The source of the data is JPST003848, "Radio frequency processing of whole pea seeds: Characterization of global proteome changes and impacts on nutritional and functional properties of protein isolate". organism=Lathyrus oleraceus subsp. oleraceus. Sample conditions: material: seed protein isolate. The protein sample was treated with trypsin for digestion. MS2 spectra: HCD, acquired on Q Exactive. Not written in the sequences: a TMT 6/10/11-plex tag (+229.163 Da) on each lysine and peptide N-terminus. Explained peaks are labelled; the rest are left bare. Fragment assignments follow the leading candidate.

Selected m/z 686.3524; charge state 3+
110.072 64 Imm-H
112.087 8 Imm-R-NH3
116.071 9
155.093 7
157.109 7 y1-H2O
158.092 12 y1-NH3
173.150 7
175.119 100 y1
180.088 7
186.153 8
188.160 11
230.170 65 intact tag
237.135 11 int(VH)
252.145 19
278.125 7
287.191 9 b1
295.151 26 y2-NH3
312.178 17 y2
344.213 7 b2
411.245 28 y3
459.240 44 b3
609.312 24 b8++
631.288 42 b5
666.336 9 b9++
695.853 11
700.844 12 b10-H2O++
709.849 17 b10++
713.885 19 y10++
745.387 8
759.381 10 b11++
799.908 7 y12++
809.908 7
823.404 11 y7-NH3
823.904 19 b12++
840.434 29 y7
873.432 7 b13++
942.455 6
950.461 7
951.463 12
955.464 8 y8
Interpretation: GGDGDNKDNSVEVHR (confidence 0.99)
Mods: only the fixed ones | Formula: C78[13C]8H139N25[15N]2O31 | Monoisotopic mass: 2056.0339 Da | Error: +0.7 ppm | Measured neutral mass: 2056.035 Da | Order not fixed by the main ion series: G4-D5, N6-K7